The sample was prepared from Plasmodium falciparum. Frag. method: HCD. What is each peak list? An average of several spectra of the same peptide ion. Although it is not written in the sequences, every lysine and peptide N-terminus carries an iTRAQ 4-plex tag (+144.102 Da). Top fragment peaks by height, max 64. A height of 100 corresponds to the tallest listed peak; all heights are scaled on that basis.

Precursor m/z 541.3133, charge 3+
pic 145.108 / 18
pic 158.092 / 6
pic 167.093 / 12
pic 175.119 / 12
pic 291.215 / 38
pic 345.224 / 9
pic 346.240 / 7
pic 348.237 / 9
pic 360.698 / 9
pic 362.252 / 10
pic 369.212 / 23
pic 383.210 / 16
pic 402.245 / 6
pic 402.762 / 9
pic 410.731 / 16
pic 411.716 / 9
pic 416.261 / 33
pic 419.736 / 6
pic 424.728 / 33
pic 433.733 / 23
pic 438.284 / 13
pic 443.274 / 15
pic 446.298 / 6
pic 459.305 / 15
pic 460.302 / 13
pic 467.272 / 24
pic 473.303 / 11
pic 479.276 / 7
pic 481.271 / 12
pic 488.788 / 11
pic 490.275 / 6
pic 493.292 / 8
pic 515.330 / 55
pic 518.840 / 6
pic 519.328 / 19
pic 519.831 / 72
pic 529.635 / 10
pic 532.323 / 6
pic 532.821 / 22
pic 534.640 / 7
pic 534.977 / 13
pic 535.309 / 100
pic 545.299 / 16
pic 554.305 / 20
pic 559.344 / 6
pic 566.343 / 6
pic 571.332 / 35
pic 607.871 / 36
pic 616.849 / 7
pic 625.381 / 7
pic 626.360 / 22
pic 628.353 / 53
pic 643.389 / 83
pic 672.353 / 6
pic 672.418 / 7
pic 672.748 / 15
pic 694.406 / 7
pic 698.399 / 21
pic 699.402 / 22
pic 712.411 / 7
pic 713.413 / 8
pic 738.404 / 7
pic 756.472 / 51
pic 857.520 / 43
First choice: VQAQGHTLQVAGLR [99%]
Chemical formula: C67[13C]3H120N23[15N]O20
Backbone bonds with an ion: 10 of 13
Order not fixed by the main ion series: V1-A3, G12-L13
What each peak is: 145.108 = whole tag, 158.092 = y1-NH3, 175.119 = y1, 345.224 = y3, 383.210 = b6²⁺, 416.261 = y4, 424.728 = b7-H2O²⁺, 433.733 = b7²⁺, 443.274 = b3, 481.271 = b8-H2O²⁺, 488.788 = y9-H2O²⁺, 490.275 = b8²⁺, 515.330 = y5, 535.309 = prec-H2O³⁺, 545.299 = b9-H2O²⁺, 554.305 = b9²⁺, 571.332 = b4, 616.849 = y12-H2O²⁺, 626.360 = y6-NH3, 628.353 = b5, 643.389 = y6, 756.472 = y7, 857.520 = y8